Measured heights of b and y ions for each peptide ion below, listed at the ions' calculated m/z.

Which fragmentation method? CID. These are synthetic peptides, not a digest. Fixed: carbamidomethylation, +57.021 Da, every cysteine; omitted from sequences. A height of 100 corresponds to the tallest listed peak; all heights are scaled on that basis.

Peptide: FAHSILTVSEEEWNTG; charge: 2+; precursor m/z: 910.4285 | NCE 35
356.172	4 (b3)
443.204	9 (b4)
477.209	9 (y4)
478.764	2 (b9++)
543.285	6 (b10++)
556.288	15 (b5)
606.252	6 (y5)
607.806	11 (b11++)
669.372	38 (b6)
672.328	2 (b12++)
735.294	17 (y6)
765.367	23 (b13++)
770.420	26 (b7)
801.376	11 (y14++)
822.389	57 (b14++)
836.894	21 (y15++)
864.337	85 (y7)
869.488	92 (b8)
872.912	100 (b15++)
951.369	49 (y8)
956.520	19 (b9)
1050.438	15 (y9)
1085.563	21 (b10)
1151.485	19 (y10)
1214.605	23 (b11)
1264.569	13 (y11)
1343.648	43 (b12)
1529.727	43 (b13)

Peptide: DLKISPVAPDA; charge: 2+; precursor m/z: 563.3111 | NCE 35
205.082	1 (y2)
229.118	2 (b2)
302.135	72 (y3)
357.213	3 (b3)
373.172	17 (y4)
461.274	3 (b9++)
470.297	6 (b4)
505.798	2 (y10++)
518.787	6 (b10++)
569.293	16 (y6)
656.325	7 (y7)
753.451	21 (b7)
769.409	9 (y8)
824.488	100 (b8)
897.504	7 (y9)

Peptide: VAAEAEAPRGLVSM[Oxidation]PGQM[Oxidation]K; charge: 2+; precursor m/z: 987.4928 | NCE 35
576.281	38 (y5)
802.400	25 (y15++)
810.348	25 (y7)
914.440	25 (b18++)
1065.569	12 (b11)
1164.637	50 (b12)
1251.669	25 (b13)
1332.676	25 (y12)
1398.705	100 (b14)
1403.713	12 (y13)

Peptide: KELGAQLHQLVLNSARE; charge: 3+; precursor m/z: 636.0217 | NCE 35
258.145	3 (b2)
304.162	2 (y2)
370.719	1 (b7++)
371.229	4 (b3)
375.199	3 (y3)
428.250	1 (b4)
439.248	13 (b8++)
462.231	10 (y4)
499.287	3 (b5)
503.277	29 (b9++)
515.288	2 (y9++)
559.819	29 (b10++)
576.274	31 (y5)
583.817	8 (y10++)
609.354	31 (b11++)
627.346	3 (b6)
640.359	2 (y11++)
665.896	26 (b12++)
689.358	59 (y6)
704.389	4 (y12++)
722.917	6 (b13++)
740.430	15 (b7)
766.433	5 (b14++)
768.418	30 (y14++)
788.426	46 (y7)
801.952	2 (b15++)
824.960	83 (y15++)
877.489	19 (b8)
880.002	6 (b16++)
889.481	100 (y16++)
901.510	33 (y8)
1005.548	1 (b9)
1029.569	15 (y9)
1166.628	4 (y10)
1279.712	1 (y11)

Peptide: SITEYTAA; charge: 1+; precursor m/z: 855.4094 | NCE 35
425.203	5 (y4)
431.214	2 (b4)
554.246	4 (y5)
594.277	21 (b5)
655.293	12 (y6)
695.325	45 (b6)
766.362	100 (b7)
768.377	4 (y7)

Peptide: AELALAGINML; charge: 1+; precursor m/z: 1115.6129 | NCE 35
498.292	3 (b5)
569.329	8 (b6)
618.328	8 (y6)
626.351	14 (b7)
731.412	7 (y7)
739.435	30 (b8)
802.449	2 (y8)
853.478	14 (b9)
915.533	4 (y9)
984.518	100 (b10)
1044.576	2 (y10)

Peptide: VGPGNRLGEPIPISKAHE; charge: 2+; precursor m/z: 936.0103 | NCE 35
285.119	8 (y2)
356.156	9 (y3)
425.214	1 (b5)
484.251	5 (y4)
545.804	2 (b11++)
571.283	18 (y5)
581.315	6 (b6)
594.330	2 (b12++)
650.872	2 (b13++)
684.367	1 (y6)
694.399	7 (b7)
723.907	3 (y13++)
751.421	8 (b8)
758.436	1 (b15++)
781.420	65 (y7)
793.954	30 (b16++)
857.965	27 (y16++)
862.484	82 (b17++)
880.464	51 (b9)
886.476	10 (y17++)
894.504	2 (y8)
977.516	2 (b10)
991.557	32 (y9)
1090.600	100 (b11)
1120.600	2 (y10)
1177.621	6 (y11)
1187.653	2 (b12)
1290.705	7 (y12)
1300.737	34 (b13)
1387.769	8 (b14)
1446.806	1 (y13)
1515.864	28 (b15)
1586.901	28 (b16)

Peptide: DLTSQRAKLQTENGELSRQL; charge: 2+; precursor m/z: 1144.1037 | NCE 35
503.294	1 (y4)
616.378	5 (y5)
701.358	2 (b6)
758.410	5 (y13++)
772.395	1 (b7)
802.442	2 (y7)
871.979	2 (y15++)
900.490	3 (b8)
916.485	12 (y8)
936.008	2 (y16++)
979.524	2 (y17++)
1013.574	2 (b9)
1014.527	6 (b18++)
1030.048	8 (y18++)
1045.527	2 (y9)
1078.556	17 (b19++)
1086.590	100 (y19++)
1274.634	3 (y11)
1371.723	9 (b12)
1387.718	4 (y12)
1485.766	2 (b13)
1515.812	3 (y13)
1586.850	5 (y14)
1671.830	4 (b15)

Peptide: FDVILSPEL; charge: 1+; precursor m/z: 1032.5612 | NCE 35
358.197	21 (y3)
362.171	4 (b3)
445.229	31 (y4)
475.255	7 (b4)
558.313	29 (y5)
588.339	12 (b5)
671.397	6 (y6)
675.371	100 (b6)
770.466	4 (y7)
772.424	3 (b7)
901.467	23 (b8)

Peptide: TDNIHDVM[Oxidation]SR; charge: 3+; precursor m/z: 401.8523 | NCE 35
175.119	2 (y1)
217.082	21 (b2)
254.631	1 (y4++)
262.151	4 (y2)
291.138	3 (b5++)
312.145	2 (y5++)
331.125	3 (b3)
348.651	7 (b6++)
380.674	47 (y6++)
409.186	8 (y3)
437.216	22 (y7++)
444.209	1 (b4)
494.237	93 (y8++)
508.255	8 (y4)
551.751	100 (y9++)
623.282	8 (y5)
696.295	2 (b6)
760.341	3 (y6)

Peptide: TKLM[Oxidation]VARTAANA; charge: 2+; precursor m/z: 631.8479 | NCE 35
204.098	2 (y2)
230.150	7 (b2)
275.135	2 (y3)
343.234	5 (b3)
447.220	13 (y5)
459.266	1 (b8++)
460.735	2 (y9++)
490.269	3 (b4)
494.784	15 (b9++)
517.277	6 (y10++)
530.303	27 (b10++)
581.324	10 (y11++)
587.324	100 (b11++)
589.338	7 (b5)
603.321	12 (y6)
660.375	4 (b6)
674.358	15 (y7)
773.426	12 (y8)
816.476	5 (b7)
917.524	2 (b8)
920.462	16 (y9)
988.561	10 (b9)
1033.546	28 (y10)
1059.598	10 (b10)

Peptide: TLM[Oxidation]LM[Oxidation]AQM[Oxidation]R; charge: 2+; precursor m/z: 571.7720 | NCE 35
175.119	3 (y1)
215.139	3 (b2)
261.129	5 (y4++)
322.154	8 (y2)
334.646	1 (y5++)
362.174	8 (b3)
450.213	15 (y3)
464.706	100 (y7++)
475.258	8 (b4)
521.250	34 (y4)
622.294	10 (b5)
668.285	24 (y5)
693.331	9 (b6)
781.370	35 (y6)
821.390	6 (b7)
928.405	26 (y7)
968.425	6 (b8)

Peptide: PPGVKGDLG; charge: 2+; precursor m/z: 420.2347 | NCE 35
189.123	6 (y2)
195.113	2 (b2)
323.182	2 (y7++)
326.177	8 (b7++)
351.203	8 (b4)
361.172	1 (y4)
371.708	100 (y8++)
382.719	43 (b8++)
479.298	7 (b5)
489.267	3 (y5)
536.319	3 (b6)
588.335	2 (y6)
645.357	14 (y7)
651.346	11 (b7)
742.409	42 (y8)